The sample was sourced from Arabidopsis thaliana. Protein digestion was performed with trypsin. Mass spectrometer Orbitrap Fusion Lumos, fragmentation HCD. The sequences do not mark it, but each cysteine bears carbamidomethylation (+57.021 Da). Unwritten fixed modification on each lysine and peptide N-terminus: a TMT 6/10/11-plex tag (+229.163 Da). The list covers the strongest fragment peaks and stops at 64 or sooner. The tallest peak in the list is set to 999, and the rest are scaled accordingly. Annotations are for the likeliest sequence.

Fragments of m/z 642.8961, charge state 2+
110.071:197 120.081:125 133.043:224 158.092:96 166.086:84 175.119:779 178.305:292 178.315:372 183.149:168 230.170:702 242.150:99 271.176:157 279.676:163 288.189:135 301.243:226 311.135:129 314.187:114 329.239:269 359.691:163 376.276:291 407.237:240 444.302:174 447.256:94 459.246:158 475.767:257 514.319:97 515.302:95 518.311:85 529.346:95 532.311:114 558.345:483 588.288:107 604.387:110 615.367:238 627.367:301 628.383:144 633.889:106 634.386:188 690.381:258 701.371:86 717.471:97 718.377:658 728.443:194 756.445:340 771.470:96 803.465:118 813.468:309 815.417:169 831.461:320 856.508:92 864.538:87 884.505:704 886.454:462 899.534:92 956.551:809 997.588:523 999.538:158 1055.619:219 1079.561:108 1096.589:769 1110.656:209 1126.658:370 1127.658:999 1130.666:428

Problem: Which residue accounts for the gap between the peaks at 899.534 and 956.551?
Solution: The residue mass of glycine (G) is 57.021, which matches the gap of 57.017.

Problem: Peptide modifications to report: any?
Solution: No, there is none to report.

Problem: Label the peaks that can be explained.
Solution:
- y1 +R, 175.119
- y5, 529.346
- y7 +EI, 771.470
- y8 +Q, 899.534
- y9 +G, 956.551
- b1 +V, 329.239
- b3 +GQ, 514.319
- b5 +EI, 756.445
- b6 +G, 813.468
- b7 +A, 884.505
- b8 +L, 997.588
- y1-17, 158.092
- y2-17, 271.176
- a1, 301.243
- a7, 856.508
- p-18^2, 633.889
- p-17^2, 634.386
- int. IGA, 242.150
- whole tag, 230.170

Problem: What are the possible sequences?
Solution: VGQEIGALLR
Confidence in the match: almost certain, 99%
Looks chimeric with: TLNCLPIANIEHFR/3 at m/z 643.02, with b2 444.302, y3 459.246, b3 558.345, y4 588.288, y5 701.371, b4 718.377, y6 815.417, b5 831.461, y7 886.454, y8 999.538, y9 1096.589